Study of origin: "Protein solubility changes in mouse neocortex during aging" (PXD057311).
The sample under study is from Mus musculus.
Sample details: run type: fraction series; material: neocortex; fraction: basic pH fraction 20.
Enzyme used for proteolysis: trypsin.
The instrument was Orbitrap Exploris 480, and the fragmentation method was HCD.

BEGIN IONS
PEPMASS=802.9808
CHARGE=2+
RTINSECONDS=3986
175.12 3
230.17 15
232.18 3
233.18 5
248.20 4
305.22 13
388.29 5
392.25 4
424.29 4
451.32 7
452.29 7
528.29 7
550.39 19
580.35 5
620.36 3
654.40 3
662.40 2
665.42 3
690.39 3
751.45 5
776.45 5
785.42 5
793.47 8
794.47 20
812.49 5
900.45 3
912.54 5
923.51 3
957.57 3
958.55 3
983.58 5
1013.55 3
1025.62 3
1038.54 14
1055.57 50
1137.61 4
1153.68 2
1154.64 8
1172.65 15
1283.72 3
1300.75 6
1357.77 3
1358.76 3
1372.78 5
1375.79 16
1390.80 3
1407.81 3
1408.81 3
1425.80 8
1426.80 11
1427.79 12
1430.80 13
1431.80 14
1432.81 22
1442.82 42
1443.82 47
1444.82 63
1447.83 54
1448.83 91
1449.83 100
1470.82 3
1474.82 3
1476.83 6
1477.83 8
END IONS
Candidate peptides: {"(+304.21)-FQGRFDVK(+304.21)": "near certain, 99%"}
Modifications: a TMTpro tag on the N-terminus and a TMTpro tag on K8 | Calculated mass: 1603.9332 Da | Mass error: +8.6 ppm | Organism: Mus musculus | Order not fixed by the main ion series: G3-R4
Marked peaks:
- 305.22: cleaved tag
- 424.29: a1
- 451.32: y1
- 452.29: b1
- 528.29: b6^2
- 550.39: y2
- 580.35: b2
- 665.42: y3
- 776.45: b4-NH3
- 793.47: b4
- 794.47: prec-NH3^2
- 812.49: y4
- 923.51: b5-NH3
- 1025.62: y6
- 1038.54: b6-NH3
- 1055.57: b6
- 1137.61: b7-NH3
- 1153.68: y7
- 1154.64: b7